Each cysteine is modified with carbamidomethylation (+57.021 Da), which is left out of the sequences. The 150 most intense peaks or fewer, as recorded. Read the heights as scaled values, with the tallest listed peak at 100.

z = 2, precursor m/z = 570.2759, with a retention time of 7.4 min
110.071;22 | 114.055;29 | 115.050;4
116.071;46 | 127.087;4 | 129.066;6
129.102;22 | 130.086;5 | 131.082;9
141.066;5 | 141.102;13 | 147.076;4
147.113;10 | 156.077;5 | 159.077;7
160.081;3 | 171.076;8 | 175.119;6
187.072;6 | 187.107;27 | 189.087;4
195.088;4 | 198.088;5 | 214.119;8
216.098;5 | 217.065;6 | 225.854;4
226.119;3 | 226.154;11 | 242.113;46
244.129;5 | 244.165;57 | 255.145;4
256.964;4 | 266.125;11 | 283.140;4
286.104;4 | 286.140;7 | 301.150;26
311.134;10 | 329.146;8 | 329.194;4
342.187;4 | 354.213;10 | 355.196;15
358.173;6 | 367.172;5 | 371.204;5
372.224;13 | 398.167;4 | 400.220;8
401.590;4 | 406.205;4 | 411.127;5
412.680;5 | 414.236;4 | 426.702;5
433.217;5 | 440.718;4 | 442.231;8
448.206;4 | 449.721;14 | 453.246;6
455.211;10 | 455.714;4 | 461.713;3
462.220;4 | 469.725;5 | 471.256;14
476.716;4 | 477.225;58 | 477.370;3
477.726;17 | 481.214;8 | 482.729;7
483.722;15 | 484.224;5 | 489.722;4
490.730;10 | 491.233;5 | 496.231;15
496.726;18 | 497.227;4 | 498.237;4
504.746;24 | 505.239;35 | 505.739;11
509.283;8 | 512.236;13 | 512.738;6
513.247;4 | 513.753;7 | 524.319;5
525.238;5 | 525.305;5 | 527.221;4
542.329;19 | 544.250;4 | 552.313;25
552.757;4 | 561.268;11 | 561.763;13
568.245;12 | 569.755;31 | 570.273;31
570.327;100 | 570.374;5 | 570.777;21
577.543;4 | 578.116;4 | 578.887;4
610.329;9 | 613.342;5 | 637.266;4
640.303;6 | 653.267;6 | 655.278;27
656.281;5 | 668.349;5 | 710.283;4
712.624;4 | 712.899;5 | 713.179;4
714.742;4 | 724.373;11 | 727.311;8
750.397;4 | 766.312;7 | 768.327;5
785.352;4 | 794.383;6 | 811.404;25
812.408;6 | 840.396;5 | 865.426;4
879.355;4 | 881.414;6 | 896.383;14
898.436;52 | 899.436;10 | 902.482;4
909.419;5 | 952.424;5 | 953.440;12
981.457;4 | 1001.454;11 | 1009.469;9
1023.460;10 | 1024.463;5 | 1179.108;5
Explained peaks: 110.071 [immonium H], 114.055 [b1], 129.102 [y1-H2O], 130.086 [y1-NH3], 147.113 [y1], 198.088 [int QS-H2O], 214.119 [a2], 216.098 [int QS], 226.119 [int QP], 226.154 [y2-H2O], 242.113 [b2], 244.165 [y2], 266.125 [int HQ], 301.150 [a3], 311.134 [b3-H2O], 329.146 [b3], 354.213 [y3-H2O], 355.196 [y3-NH3], 367.172 [int THQ], 372.224 [y3], 398.167 [b4-H2O], 406.205 [y7²⁺], 440.718 [y8-H2O²⁺], 449.721 [y8²⁺], 481.214 [int NTHQ], 504.746 [y9-H2O²⁺], 505.239 [y9-NH3²⁺], 505.739 [y9-NH3²⁺+i], 509.283 [y4], 513.753 [y9²⁺], 561.268 [prec-H2O²⁺], 561.763 [prec-NH3²⁺], 570.273 [prec²⁺], 570.777 [prec²⁺+i], 610.329 [y5], 724.373 [y6], 768.327 [b7], 794.383 [y7-NH3], 811.404 [y7], 812.408 [y7+i], 879.355 [b8-NH3], 881.414 [y8-NH3], 896.383 [b8], 898.436 [y8], 899.436 [y8+i], 1009.469 [y9-NH3]
Shortlist:
  [Acetyl]-AQSSNTHQPK, probability 99%
PTMs: acetylation on the N-terminus
Formula: C46H74N16O18
Calculated mass: 1138.5367 Da
Precursor error: +0.5 ppm
Organism: Phaffia rhodozyma
Measured neutral mass: 1138.537 Da

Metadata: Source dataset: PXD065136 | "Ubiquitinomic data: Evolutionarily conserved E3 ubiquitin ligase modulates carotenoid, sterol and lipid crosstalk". Species: Phaffia rhodozyma. Sample details: strain: CBS 6938; material: cells; time: 12 h culture; extract: K-ε-GG ubiquitin remnant peptide enrichment. Enzyme: trypsin. Fragmentation: HCD; instrument: Q Exactive HF-X.